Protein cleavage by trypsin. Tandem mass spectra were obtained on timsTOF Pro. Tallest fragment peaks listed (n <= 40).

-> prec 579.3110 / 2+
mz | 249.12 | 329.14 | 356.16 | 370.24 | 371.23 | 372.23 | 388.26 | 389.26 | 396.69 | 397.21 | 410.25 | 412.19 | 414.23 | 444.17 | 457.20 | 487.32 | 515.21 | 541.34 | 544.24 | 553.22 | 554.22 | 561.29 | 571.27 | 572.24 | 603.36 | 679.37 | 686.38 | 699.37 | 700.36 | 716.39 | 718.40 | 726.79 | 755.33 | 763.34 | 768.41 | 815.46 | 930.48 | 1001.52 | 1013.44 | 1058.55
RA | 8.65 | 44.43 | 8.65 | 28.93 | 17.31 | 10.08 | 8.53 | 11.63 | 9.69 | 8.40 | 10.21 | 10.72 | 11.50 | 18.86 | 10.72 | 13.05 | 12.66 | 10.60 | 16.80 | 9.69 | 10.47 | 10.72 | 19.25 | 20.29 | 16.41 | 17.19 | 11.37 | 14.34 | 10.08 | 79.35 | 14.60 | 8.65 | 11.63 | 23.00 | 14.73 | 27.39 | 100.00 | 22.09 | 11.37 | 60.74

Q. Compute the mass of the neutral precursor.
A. 1156.607 Da. Working: subtract the proton mass 1.00728 from the m/z, then multiply by 2.

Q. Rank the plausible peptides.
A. VGADVNDVQLK (high)

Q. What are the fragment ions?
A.
930.48 y8
716.39 y6
1058.55 y10
329.14 internal-DVN
370.24 y3-H2O
815.46 y7
1001.52 y9
444.17 internal-DVND
371.23 y3-NH3
699.37 y6-NH3
487.32 y4
457.20 internal-NDVQ

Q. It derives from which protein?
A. Collagen alpha-1(XII) chain (A0A8C7QTA8, Oncorhynchus mykiss), residues 1510 to 1520; it is shared, with other genes numbering 7.

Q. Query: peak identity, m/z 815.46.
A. The peak at m/z 815.46 is the ion y7, which here means the last 7 residues (VNDVQLK), charge 1+.